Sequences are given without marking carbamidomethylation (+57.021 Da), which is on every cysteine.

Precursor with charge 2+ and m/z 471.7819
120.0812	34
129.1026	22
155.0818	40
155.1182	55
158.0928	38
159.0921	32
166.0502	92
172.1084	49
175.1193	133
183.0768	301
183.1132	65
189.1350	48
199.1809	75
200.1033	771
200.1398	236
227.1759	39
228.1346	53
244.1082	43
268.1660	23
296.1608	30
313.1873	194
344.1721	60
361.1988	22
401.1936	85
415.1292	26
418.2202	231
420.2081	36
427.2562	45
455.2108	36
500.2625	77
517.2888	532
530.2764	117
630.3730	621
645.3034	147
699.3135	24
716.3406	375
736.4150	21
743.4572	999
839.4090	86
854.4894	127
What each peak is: 158.0928 = y1-NH3+; 159.0921 = W immonium; 172.1084 = a2+; 175.1193 = y1+; 183.0768 = b2-NH3+; 199.1809 = int. LI-CO; 200.1033 = b2+; 227.1759 = int. LI; 244.1082 = int. GW; 296.1608 = b3-NH3+; 313.1873 = b3+; 344.1721 = y2-NH3+; 361.1988 = y2+; 401.1936 = y3-NH3+; 418.2202 = y3+; 500.2625 = y4-NH3+; 517.2888 = y4+; 630.3730 = y5+; 743.4572 = y6+; 854.4894 = y7-NH3+
Top candidate: AQLIVGWR
Reliability: 0.99
Monoisotopic mass: 941.5447 Da
Precursor error: +4.8 ppm
Bond coverage: 6 of 7
Protein match: Kinesin-like protein KIF22 (KIF22, Q14807)
Location: 615-622
Measured neutral mass: 941.549 Da

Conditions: The sample was taken from Homo sapiens. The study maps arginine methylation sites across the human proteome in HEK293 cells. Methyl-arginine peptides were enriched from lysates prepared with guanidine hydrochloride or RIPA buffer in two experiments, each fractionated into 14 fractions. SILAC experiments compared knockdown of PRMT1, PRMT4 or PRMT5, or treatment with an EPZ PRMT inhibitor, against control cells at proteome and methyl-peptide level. Conditions of this sample: strain: HEK293; material: cells; fraction: 07. Enzyme: trypsin. Which fragmentation method? HCD.